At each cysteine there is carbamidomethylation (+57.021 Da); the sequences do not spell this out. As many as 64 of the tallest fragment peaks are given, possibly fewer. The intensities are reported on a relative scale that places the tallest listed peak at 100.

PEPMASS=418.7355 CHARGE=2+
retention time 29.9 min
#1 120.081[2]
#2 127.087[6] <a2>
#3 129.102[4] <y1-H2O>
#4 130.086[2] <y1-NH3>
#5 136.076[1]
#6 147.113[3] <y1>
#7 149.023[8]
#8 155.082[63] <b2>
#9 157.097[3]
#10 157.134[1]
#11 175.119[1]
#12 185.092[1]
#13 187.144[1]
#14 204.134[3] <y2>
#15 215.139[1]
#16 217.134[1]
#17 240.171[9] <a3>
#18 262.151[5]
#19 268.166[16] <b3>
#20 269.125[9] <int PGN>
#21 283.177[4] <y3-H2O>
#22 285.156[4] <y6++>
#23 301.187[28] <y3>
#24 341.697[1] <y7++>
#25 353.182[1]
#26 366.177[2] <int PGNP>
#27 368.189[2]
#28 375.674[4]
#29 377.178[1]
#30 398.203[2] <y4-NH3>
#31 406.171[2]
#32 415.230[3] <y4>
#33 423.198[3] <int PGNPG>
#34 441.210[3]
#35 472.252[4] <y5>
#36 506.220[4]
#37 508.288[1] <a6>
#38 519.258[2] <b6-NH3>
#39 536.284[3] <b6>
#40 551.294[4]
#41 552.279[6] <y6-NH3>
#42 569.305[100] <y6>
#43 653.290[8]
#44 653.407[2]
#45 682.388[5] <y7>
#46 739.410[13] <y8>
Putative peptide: PGIPGNPGK, 99%
Chemical formula: C37H61N11O11; Bond coverage: 8 of 8; Taxon: Homo sapiens; Observed mass: 835.456 Da; Stretches of unproven order: none

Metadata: Derived from Homo sapiens. Ions fragmented via HCD.